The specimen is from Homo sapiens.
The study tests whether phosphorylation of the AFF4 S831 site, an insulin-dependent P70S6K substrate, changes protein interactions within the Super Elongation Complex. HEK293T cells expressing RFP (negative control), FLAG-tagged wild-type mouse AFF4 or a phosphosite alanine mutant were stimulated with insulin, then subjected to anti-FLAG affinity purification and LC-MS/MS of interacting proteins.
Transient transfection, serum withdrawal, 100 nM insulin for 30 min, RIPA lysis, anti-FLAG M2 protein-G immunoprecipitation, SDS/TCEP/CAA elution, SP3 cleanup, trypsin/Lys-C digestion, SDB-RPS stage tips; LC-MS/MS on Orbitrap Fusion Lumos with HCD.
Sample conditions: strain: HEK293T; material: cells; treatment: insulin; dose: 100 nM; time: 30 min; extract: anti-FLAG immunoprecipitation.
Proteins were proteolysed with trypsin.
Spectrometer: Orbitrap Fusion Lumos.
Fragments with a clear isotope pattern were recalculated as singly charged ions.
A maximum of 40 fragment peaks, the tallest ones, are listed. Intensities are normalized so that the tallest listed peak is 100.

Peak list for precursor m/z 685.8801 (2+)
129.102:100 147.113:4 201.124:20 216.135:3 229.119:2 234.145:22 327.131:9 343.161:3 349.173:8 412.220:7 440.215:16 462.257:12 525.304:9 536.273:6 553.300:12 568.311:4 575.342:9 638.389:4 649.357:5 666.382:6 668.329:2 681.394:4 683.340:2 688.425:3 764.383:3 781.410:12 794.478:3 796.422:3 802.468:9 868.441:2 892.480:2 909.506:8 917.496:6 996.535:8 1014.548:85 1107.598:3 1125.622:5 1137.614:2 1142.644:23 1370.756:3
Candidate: DIKPDNLLLDSK, probability 0.99
Modified residues: none
Molecular formula: C60H103N15O21
Explained intensity: 86%
Backbone bonds with an ion: 10 of 11
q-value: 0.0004
Organism: Homo sapiens
Order not fixed by the main ion series: D1-I2
Peak annotations: 129.102 y1-H2O; 1014.548 y9; 1142.644 y10; 234.145 y2; 201.124 a2; 440.215 PDNL internal; 462.257 y4; 553.300 PDNLL internal; 575.342 y5; 327.131 PDN internal; 802.468 y7; 909.506 b8; 349.173 y3; 996.535 y9-H2O; 917.496 y8; 666.382 PDNLLL internal; 1125.622 y10-NH3; 147.113 y1; 796.422 b7; 688.425 y6; 1370.756 prec; 216.135 y2-H2O; 343.161 DNL internal; 683.340 b6; 892.480 b8-NH3; 229.119 b2; 1137.614 b10